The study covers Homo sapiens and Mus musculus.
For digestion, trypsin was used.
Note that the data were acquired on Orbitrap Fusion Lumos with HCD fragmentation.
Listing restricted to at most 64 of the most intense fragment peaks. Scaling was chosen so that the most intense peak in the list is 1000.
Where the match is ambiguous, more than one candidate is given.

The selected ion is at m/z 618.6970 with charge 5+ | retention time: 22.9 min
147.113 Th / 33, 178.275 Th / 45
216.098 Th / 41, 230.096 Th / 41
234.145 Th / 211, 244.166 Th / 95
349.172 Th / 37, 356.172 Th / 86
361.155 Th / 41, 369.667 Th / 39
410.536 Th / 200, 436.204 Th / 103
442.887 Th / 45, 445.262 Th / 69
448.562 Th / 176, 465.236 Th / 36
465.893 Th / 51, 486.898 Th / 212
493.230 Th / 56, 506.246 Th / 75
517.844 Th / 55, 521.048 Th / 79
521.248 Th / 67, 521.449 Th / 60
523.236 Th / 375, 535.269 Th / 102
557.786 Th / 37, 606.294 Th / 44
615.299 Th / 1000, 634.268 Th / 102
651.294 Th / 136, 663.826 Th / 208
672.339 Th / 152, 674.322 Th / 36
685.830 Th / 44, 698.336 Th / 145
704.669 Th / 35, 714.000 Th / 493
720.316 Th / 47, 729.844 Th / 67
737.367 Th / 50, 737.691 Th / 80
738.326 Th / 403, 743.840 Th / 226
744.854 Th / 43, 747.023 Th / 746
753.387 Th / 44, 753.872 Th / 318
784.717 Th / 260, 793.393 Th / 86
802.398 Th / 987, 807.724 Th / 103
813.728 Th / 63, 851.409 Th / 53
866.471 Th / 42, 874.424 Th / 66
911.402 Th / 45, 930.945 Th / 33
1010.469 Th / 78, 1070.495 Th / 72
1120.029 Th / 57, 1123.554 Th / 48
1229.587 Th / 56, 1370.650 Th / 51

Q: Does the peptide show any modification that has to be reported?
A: Yes, it bears carbamidomethylation on C12.

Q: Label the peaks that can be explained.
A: 147.113 is y(1); 216.098 is internal SQ; 234.145 is y(2); 349.172 is y(3); 356.172 is b(3); 361.155 is y(7)-NH3++; 369.667 is y(7)++; 410.536 is b(10)+++; 436.204 is y(4); 442.887 is b(11)+++; 465.236 is a(4); 493.230 is b(4); 523.236 is y(5); 535.269 is y(15)+++; 557.786 is b(9)++; 606.294 is b(10)-H2O++; 615.299 is b(10)++; 634.268 is y(6)-NH3; 651.294 is y(6); 663.826 is b(11)++; 714.000 is b(18)+++; 720.316 is y(7)-H2O; 738.326 is y(7); 743.840 is b(12)++; 747.023 is b(19)+++; 753.872 is y(14)++; 784.717 is b(20)+++; 793.393 is y(15)-H2O++; 802.398 is y(15)++; 813.728 is b(21)+++; 851.409 is y(8); 930.945 is y(17)++; 1070.495 is b(18)++; 1120.029 is b(19)++; 1229.587 is b(10)

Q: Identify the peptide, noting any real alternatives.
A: FAHHHLRSQDPC(+57.02)PPSRSEVLSQSSDSK
Conf.: firm, 99%

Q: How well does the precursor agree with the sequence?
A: Calculated m/z 618.6979 implies an error of -1.5 ppm.

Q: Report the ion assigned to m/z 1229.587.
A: The peak at m/z 1229.587 comes from b(10), that is, the first 10 residues (FAHHHLRSQD), charge 1+.

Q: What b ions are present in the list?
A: b3, b4, b9, b10, b11, b12, b18, b19, b20 and b21.

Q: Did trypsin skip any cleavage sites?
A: Total missed: 2 (after R7 and R16).